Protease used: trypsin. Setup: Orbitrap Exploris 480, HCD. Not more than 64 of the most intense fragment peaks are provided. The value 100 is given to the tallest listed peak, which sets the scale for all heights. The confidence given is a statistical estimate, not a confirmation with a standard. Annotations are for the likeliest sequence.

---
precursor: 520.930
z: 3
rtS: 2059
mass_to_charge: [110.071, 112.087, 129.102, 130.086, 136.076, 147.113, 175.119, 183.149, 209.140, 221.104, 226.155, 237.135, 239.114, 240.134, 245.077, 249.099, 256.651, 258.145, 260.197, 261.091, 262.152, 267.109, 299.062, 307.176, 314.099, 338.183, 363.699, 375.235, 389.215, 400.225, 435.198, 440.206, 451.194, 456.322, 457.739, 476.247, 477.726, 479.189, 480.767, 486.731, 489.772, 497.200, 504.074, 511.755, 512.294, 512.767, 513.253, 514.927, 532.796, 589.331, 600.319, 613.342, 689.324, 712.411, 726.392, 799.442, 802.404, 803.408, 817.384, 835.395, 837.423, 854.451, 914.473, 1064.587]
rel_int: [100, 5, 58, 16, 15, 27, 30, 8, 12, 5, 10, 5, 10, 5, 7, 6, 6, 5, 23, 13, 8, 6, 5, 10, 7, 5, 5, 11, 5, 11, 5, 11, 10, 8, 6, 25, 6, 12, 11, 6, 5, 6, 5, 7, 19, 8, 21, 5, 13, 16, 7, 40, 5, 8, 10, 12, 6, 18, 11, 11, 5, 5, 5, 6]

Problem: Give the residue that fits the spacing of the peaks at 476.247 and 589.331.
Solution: Between the peaks lies a gap of 113.084, matching leucine or isoleucine (L/I), for which the residue mass is 113.084.

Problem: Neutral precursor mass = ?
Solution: Using (m/z − 1.00728) × 3, the mass is 1559.768 Da.

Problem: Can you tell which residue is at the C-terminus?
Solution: Lysine, written K.

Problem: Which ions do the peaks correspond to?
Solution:
- immonium H, 110.07
- y1-H2O, 129.10
- y1, 147.11
- y5, 476.25
- y1-NH3, 130.09
- y6, 589.33
- y10 2+, 532.80
- b4-H2O, 479.19
- b7-H2O, 817.38
- b7, 835.40
- y7, 726.39
- b8-H2O 2+, 477.73
- b4, 497.20
- y10, 1064.59
- b8 2+, 486.73
- y7 2+, 363.70
- y4, 389.22
- y8, 854.45
- b6-H2O, 689.32
- prec-H2O 3+, 514.93
- y2-NH3, 258.15
- y8-NH3, 837.42
- internal HLS, 338.18

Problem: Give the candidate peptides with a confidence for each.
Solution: ETEHPIQHLSGGQK [almost certain]

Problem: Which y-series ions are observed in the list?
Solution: y1, y4, y5, y6, y7, y8 and y10.

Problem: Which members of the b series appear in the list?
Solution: b4, b7 and b8.